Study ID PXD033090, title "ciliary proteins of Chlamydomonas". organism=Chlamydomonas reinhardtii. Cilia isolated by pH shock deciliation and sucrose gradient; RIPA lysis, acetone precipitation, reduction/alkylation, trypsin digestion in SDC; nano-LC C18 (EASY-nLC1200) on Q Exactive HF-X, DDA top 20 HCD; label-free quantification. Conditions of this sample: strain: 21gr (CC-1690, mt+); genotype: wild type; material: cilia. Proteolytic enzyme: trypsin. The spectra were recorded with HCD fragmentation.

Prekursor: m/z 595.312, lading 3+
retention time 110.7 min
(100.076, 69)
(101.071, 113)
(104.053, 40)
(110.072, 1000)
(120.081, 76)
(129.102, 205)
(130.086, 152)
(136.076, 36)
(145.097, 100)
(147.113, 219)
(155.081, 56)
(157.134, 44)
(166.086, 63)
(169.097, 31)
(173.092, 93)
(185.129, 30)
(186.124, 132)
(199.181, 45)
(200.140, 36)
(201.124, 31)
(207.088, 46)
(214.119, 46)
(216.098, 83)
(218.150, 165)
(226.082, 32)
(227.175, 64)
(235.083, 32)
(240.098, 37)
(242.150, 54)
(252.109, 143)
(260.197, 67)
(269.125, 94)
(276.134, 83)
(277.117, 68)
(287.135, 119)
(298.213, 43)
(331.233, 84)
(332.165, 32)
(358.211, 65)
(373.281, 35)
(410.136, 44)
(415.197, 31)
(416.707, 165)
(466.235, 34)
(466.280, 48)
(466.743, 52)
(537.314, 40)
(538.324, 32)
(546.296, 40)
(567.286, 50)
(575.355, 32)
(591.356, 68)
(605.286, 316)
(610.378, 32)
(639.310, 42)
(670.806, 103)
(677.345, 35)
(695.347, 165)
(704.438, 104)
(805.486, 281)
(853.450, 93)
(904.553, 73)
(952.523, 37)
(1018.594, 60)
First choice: HNTTLQHVYDMLLAK - near certain, 99%
Elemental formula: C79H126N22O23S | Bond coverage: 10 of 14 | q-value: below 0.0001 | Measured neutral mass: 1782.914 Da | Residues the ladder does not order: H1-N2, T3-L5, Y9-D10
Interpreted peaks:
| m/z | ion |
|---|---|
| 147.113 | y(1) |
| 218.150 | y(2) |
| 331.233 | y(3) |
| 575.355 | y(5) |
| 853.450 | y(7) |
| 952.523 | y(8) |
| 252.109 | b(2) |
| 567.286 | b(5) |
| 695.347 | b(6) |
| 416.707 | b(7)^2+ |
| 605.286 | b(10)^2+ |
| 670.806 | b(11)^2+ |
| 129.102 | y(1)-H2O |
| 130.086 | y(1)-NH3 |
| 200.140 | y(2)-H2O |
| 201.124 | y(2)-NH3 |
| 235.083 | b(2)-NH3 |
| 157.134 | int. LA-CO |
| 185.129 | int. LA |
| 199.181 | int. LL-CO |
| 216.098 | int. NT |
| 227.175 | int. LL |
| 242.150 | int. LQ |
| 298.213 | int. LLA |
| 410.136 | int. YDM |
| 101.071 | imm. Q |
| 104.053 | imm. M |
| 110.072 | imm. H |
| 136.076 | imm. Y |
Probable second peptide in the scan: ATNVTLSMILK/2 at m/z 595.85, with b(2) 173.092, y(2) 260.197, b(3) 287.135, y(3) 373.281, y(5) 591.356, y(6) 704.438, y(7) 805.486, y(8) 904.553, y(9) 1018.594